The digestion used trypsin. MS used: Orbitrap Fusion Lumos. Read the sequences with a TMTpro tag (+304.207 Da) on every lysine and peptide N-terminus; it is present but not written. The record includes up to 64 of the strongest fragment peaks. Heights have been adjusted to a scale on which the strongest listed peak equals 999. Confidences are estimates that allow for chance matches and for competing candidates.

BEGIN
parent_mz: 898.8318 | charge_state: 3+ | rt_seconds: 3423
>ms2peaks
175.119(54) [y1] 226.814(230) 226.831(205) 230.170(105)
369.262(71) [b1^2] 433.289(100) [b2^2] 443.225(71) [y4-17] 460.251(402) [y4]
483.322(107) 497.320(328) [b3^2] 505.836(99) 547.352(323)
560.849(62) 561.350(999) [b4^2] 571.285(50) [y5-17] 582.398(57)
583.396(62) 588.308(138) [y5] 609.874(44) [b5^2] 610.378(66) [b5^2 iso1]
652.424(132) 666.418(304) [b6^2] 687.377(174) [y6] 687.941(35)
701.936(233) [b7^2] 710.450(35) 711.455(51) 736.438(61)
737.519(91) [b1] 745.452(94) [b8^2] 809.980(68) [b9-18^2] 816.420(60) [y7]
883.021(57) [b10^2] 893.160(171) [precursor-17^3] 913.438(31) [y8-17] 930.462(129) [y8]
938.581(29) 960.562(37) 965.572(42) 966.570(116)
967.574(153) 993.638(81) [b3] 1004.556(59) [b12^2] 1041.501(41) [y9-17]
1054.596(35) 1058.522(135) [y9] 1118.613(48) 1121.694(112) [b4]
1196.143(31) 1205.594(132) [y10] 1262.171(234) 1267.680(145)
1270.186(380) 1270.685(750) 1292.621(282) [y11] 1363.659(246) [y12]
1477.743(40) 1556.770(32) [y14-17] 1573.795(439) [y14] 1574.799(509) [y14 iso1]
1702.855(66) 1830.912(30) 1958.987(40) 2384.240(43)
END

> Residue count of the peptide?
It contains 18 residues.

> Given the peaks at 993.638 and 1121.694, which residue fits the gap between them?
For a gap of 128.056, the match is glutamine (Q), with residue mass 128.059.

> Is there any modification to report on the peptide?
No, nothing to report.

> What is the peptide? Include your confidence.
KQQQPLASFQNEVQPSTR
Reliability: 0.99
Lower-ranked matches: none